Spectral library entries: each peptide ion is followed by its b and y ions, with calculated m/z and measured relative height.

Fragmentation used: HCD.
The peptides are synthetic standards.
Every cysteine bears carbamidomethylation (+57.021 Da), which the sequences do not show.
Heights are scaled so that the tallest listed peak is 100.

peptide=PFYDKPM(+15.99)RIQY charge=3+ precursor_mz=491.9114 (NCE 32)
m_z:182.08, y:34, ion:y1
m_z:245.13, y:31, ion:b2
m_z:310.14, y:3, ion:y2
m_z:374.69, y:2, ion:b6++
m_z:408.19, y:4, ion:b3
m_z:412.21, y:16, ion:y6++
m_z:476.26, y:34, ion:y7++
m_z:523.22, y:8, ion:b4
m_z:526.26, y:2, ion:b8++
m_z:533.77, y:29, ion:y8++
m_z:579.32, y:10, ion:y4
m_z:615.30, y:63, ion:y9++
m_z:651.31, y:3, ion:b5
m_z:688.84, y:80, ion:y10++
m_z:726.36, y:9, ion:y5
m_z:823.41, y:100, ion:y6
m_z:951.51, y:9, ion:y7
m_z:1066.54, y:11, ion:y8

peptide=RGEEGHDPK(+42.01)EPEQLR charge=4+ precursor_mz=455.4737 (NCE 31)
m_z:175.12, y:27, ion:y1
m_z:288.20, y:14, ion:y2
m_z:321.68, y:38, ion:y5++
m_z:333.65, y:13, ion:b6++
m_z:343.17, y:4, ion:b3
m_z:391.16, y:96, ion:b7++
m_z:416.26, y:62, ion:y3
m_z:439.69, y:9, ion:b8++
m_z:472.22, y:4, ion:b4
m_z:524.74, y:83, ion:b9++
m_z:529.24, y:5, ion:b5
m_z:545.30, y:33, ion:y4
m_z:589.27, y:51, ion:b10++
m_z:642.36, y:100, ion:y5
m_z:666.30, y:20, ion:b6
m_z:771.40, y:3, ion:y6
m_z:781.32, y:83, ion:b7
m_z:878.38, y:3, ion:b8

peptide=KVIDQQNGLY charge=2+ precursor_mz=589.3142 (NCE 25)
m_z:182.08, y:94, ion:y1
m_z:228.17, y:4, ion:b2
m_z:295.17, y:12, ion:y2
m_z:341.25, y:22, ion:b3
m_z:352.19, y:3, ion:y3
m_z:413.72, y:11, ion:b7++
m_z:442.24, y:79, ion:b8++
m_z:456.28, y:9, ion:b4
m_z:466.23, y:2, ion:y4
m_z:498.78, y:5, ion:b9++
m_z:584.34, y:6, ion:b5
m_z:594.29, y:4, ion:y5
m_z:712.40, y:10, ion:b6
m_z:722.35, y:2, ion:y6
m_z:826.44, y:10, ion:b7
m_z:837.37, y:2, ion:y7
m_z:883.46, y:100, ion:b8
m_z:950.46, y:1, ion:y8
m_z:996.55, y:73, ion:b9

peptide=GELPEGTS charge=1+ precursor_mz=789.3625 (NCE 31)
m_z:187.07, y:6, ion:b2
m_z:207.10, y:2, ion:y2
m_z:300.16, y:6, ion:b3
m_z:393.16, y:3, ion:y4
m_z:397.21, y:6, ion:b4
m_z:490.21, y:100, ion:y5
m_z:603.30, y:10, ion:y6
m_z:684.32, y:5, ion:b7

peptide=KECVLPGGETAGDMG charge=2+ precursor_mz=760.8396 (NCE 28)
m_z:207.08, y:24, ion:y2
m_z:258.14, y:4, ion:b2
m_z:322.11, y:4, ion:y3
m_z:379.13, y:3, ion:y4
m_z:418.18, y:5, ion:b3
m_z:450.17, y:4, ion:y5
m_z:485.74, y:1, ion:b9++
m_z:517.24, y:18, ion:b4
m_z:536.26, y:5, ion:b10++
m_z:551.21, y:6, ion:y6
m_z:571.78, y:3, ion:b11++
m_z:600.29, y:2, ion:b12++
m_z:630.33, y:100, ion:b5
m_z:657.80, y:9, ion:b13++
m_z:723.32, y:3, ion:b14++
m_z:727.38, y:5, ion:b6
m_z:784.40, y:3, ion:b7
m_z:794.30, y:2, ion:y9
m_z:841.42, y:4, ion:b8
m_z:891.35, y:70, ion:y10
m_z:970.47, y:17, ion:b9
m_z:1004.44, y:8, ion:y11
m_z:1071.51, y:9, ion:b10
m_z:1142.55, y:10, ion:b11
m_z:1199.57, y:3, ion:b12
m_z:1314.60, y:19, ion:b13

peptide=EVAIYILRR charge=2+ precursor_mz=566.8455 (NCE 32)
m_z:175.12, y:100, ion:y1
m_z:229.12, y:52, ion:b2
m_z:279.20, y:3, ion:y4++
m_z:300.16, y:69, ion:b3
m_z:331.22, y:6, ion:y2
m_z:360.73, y:13, ion:y5++
m_z:413.24, y:15, ion:b4
m_z:417.27, y:22, ion:y6++
m_z:444.30, y:13, ion:y3
m_z:452.79, y:60, ion:y7++
m_z:502.32, y:74, ion:y8++
m_z:557.39, y:24, ion:y4
m_z:576.30, y:10, ion:b5
m_z:689.39, y:4, ion:b6
m_z:720.45, y:50, ion:y5
m_z:802.47, y:1, ion:b7
m_z:833.54, y:14, ion:y6
m_z:904.57, y:25, ion:y7
m_z:958.57, y:38, ion:b8

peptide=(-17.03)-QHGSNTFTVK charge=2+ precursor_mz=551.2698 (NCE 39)
m_z:147.11, y:55, ion:y1
m_z:246.18, y:24, ion:y2
m_z:249.10, y:100, ion:b2
m_z:304.62, y:4, ion:b6++
m_z:306.12, y:28, ion:b3
m_z:347.23, y:23, ion:y3
m_z:393.15, y:14, ion:b4
m_z:428.68, y:5, ion:b8++
m_z:494.30, y:8, ion:y4
m_z:495.75, y:5, ion:y9++
m_z:507.19, y:27, ion:b5
m_z:595.34, y:6, ion:y5
m_z:608.24, y:22, ion:b6
m_z:709.39, y:3, ion:y6
m_z:755.31, y:5, ion:b7
m_z:796.42, y:7, ion:y7
m_z:853.44, y:23, ion:y8
m_z:856.36, y:2, ion:b8